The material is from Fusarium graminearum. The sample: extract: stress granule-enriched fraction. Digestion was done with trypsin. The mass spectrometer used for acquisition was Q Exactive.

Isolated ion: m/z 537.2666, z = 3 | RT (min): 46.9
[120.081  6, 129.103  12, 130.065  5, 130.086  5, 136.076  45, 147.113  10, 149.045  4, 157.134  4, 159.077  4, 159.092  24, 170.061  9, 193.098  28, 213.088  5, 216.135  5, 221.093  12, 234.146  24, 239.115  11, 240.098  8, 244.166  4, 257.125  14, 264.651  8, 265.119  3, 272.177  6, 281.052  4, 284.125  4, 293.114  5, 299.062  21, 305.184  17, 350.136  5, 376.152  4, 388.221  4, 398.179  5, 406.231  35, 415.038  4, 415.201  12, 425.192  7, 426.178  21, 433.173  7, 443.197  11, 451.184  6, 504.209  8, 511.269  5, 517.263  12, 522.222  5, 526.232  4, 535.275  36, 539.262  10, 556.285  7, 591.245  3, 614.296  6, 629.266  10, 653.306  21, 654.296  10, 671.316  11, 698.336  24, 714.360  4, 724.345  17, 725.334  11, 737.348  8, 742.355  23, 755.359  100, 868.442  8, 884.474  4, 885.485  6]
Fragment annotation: y1 (147.113), y2 (234.146), y3 (305.184), y4 (406.231), y5 (535.275), y6 (698.336), y7 (755.359), y8 (868.442), b2 (257.125), b4 (556.285), b5 (671.316), b6 (742.355), y1-18 (129.103), y1-17 (130.086), y2-18 (216.135), y4-18 (388.221), y5-18 (517.263), y7-18 (737.348), b2-18 (239.115), b2-17 (240.098), b3-18 (425.192), b3-17 (426.178), b4-17 (539.262), b5-18 (653.306), b5-17 (654.296), b6-18 (724.345), b6-17 (725.334), a6 (714.360), int(AS) (159.077), int(GY-28) (193.098), int(GY) (221.093), int(YE-28) (265.119), int(YE) (293.114), int(GYE) (350.136), int(WID) (415.201), int(GYET) (451.184), Y immonium (136.076), W immonium (159.092)
Rank 1: QQWIDALGYETASK [99%]
PTMs: none; Formula: C72H108N18O24; Precursor error: -0.3 ppm; Bonds covered: 11 of 13; Precursor neutral mass: 1608.778 Da; Stretches of unproven order: W3-I4